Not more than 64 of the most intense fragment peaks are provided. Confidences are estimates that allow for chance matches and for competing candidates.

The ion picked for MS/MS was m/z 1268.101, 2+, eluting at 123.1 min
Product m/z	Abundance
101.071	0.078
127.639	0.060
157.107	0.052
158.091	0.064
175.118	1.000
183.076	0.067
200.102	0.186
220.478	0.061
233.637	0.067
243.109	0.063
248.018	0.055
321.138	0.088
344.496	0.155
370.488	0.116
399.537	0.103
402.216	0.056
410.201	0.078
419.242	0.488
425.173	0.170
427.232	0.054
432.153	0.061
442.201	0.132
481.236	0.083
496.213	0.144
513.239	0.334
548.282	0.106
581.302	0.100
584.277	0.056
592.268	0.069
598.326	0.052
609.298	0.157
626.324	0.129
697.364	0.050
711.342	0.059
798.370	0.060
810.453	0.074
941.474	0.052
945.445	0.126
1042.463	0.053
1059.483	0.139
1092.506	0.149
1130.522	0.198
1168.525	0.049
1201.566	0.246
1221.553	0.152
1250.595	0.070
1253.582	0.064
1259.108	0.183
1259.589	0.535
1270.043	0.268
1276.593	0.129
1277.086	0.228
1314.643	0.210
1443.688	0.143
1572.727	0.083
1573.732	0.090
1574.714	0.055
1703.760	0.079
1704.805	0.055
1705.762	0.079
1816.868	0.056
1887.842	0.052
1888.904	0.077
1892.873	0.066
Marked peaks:
- 101.071: imm(Q)
- 157.107: y1-H2O
- 158.091: y1-NH3
- 175.118: y1
- 183.076: b2-NH3
- 200.102: b2
- 243.109: internal QN
- 402.216: y3-NH3
- 419.242: y3
- 425.173: b4-NH3
- 442.201: b4
- 496.213: b5-NH3
- 513.239: b5
- 548.282: y4
- 598.326: a6
- 609.298: b6-NH3
- 626.324: b6
- 697.364: b7
- 711.342: y5
- 798.370: y6
- 810.453: b8
- 941.474: b9
- 945.445: y7
- 1042.463: y8-NH3
- 1059.483: y8
- 1092.506: b10
- 1130.522: y9
- 1201.566: y10
- 1221.553: b11
- 1259.108: parent-H2O++
- 1259.589: parent-NH3++
- 1314.643: y11
- 1443.688: y12
- 1572.727: b15-H2O
- 1573.732: b15-NH3
Interpretation: AQQNAIALMEEIAANFSYEMIR with a sodium ion in place of a proton (+21.982 Da) (unlocalised), high
Protein: Glycerol-3-phosphate acyltransferase (plsB, P58130); Measured neutral mass: 2534.187 Da

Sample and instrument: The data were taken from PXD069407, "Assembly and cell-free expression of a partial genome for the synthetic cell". Sample details: material: cell-free expression reaction (PURE system); time: 16 h at 37 °C; extract: tryptic digest. Digestion enzyme: trypsin. The instrument in this experiment was Q Exactive.